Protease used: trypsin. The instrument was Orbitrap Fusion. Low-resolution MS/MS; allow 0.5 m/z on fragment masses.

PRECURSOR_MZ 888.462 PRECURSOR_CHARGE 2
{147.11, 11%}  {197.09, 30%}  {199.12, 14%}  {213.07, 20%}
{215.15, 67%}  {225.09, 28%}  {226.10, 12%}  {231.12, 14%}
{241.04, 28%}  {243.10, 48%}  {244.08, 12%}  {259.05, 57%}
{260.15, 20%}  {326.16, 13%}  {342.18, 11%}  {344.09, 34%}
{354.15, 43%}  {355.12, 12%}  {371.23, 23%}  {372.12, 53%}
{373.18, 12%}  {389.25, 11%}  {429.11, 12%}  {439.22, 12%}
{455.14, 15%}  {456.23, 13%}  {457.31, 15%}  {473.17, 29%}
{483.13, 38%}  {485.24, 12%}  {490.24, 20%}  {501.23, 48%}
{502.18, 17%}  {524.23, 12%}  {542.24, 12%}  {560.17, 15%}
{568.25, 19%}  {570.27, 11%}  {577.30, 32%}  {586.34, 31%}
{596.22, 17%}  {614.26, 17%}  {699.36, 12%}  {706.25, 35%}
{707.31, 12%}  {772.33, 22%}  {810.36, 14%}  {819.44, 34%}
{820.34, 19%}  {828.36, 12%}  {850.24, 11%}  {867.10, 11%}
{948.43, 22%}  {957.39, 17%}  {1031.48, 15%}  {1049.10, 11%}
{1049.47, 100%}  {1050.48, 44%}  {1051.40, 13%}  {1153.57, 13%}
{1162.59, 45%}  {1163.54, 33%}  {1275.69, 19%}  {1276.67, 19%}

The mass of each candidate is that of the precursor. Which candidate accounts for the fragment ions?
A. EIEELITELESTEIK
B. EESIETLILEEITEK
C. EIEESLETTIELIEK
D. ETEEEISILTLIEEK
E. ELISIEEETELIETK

Option: A; peptide: EIEELITELESTEIK.

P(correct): 0.99
Fragment ions:
y1	147.11
a2	215.15
b2-18	225.09
b2	243.10
y2	260.15
a3	344.09
b3-18	354.15
b3-18 13C	355.12
y3-18	371.23
b3	372.12
b3 13C	373.18
y3	389.25
a4 or y4-17	473.17
b4-18	483.13
y4	490.24
b4	501.23
b4 13C	502.18
y5	577.30
b5-18	596.22
b5	614.26
a6	699.36
y6	706.25
y6 13C	707.31
b7-18	810.36
y7	819.44
y7 13C	820.34
b7	828.36
y8	948.43
b8	957.39
y9-18	1031.48
y9	1049.47
y9 13C	1050.48
y10	1162.59
y10 13C	1163.54
y11	1275.69
y11 13C	1276.67